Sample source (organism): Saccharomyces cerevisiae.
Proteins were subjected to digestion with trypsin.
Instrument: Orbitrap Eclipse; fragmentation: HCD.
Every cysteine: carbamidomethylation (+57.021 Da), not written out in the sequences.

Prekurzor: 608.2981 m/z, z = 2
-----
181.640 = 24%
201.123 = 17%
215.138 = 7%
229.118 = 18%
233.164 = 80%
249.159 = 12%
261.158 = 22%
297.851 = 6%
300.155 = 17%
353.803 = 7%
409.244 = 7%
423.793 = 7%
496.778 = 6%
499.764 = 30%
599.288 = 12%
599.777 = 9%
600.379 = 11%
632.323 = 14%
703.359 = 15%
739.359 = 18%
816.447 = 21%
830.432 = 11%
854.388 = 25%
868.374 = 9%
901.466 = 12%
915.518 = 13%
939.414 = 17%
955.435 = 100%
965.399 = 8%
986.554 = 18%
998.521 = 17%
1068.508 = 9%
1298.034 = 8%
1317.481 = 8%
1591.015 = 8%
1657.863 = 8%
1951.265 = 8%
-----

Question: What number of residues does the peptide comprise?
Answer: It has 10 residues.

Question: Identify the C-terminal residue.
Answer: Lysine [K].

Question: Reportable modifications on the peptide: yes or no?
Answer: No, there is none to report.

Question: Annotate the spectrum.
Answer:
ion	m/z
y3 +YVK	409.244
y6 +NDT	739.359
y7 +D	854.388
y8 +T	955.435
y9 +L	1068.508
b2 +FL	261.158
a2	233.164
precursor-H2O 2+	599.288
precursor-NH3 2+	599.777
LT internal	215.138

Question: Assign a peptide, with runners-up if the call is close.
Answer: FLTDNDTYVK
Confidence in the match: near certain, 99%

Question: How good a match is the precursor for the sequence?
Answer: A theoretical m/z of 608.2982 puts the error at -0.2 ppm.